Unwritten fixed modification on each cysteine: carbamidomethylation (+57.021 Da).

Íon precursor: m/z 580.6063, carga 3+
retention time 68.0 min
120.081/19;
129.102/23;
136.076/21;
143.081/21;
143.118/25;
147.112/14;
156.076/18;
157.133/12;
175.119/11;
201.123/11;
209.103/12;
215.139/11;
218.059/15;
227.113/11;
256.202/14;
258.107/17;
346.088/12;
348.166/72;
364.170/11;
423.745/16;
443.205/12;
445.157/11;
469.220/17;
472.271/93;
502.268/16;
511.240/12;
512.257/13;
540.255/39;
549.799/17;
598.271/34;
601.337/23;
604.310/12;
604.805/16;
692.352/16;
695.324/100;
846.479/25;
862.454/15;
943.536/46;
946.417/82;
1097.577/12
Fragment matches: 120.081: immonium F, 156.076: y1, 209.103: y2-H2O, 227.113: y2, 346.088: internal DDD, 348.166: y6 2+, 364.170: y3, 443.205: internal SFHA, 445.157: internal VDDD, 469.220: internal PSFH, 502.268: b4, 511.240: y4, 540.255: internal PSFHA, 598.271: y5, 601.337: b5, 695.324: y6, 946.417: b8
Rank 1: KMEIVDDDVPSFHAH
Confidence: 0.99
Other possibilities: none
Calculated mass: 1738.7985 Da; Precursor error: -0.8 ppm; Matched intensity: 51%; Cleavages seen: 9 of 14; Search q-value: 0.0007; From protein: Beta-crystallin B2 (Crybb2, P62696); Position in protein: 121-135; Taxon: Mus musculus; Measured neutral mass: 1738.797 Da; Specificity: one end was not made by the enzyme; Order not shown by the fragments: K1-I4

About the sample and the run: The origin of the sample is Mus musculus. Frozen retinas ground in liquid nitrogen, lysed in SDC buffer, reduced with TCEP, alkylated with chloroacetamide, digested with Lys-C and trypsin, desalted on C18; label-free DDA LC-MS/MS on Q Exactive, MaxQuant/MaxLFQ quantification. Experimental condition: material: retina; genotype: Pde6b rd10 homozygous; health: retinitis pigmentosa model; time: postnatal day 38; setting: dark rearing to postnatal day 28, then cyclic light rearing for 9 days; sex: male. Proteins were proteolysed with trypsin. Fragmentation: HCD; instrument: Q Exactive.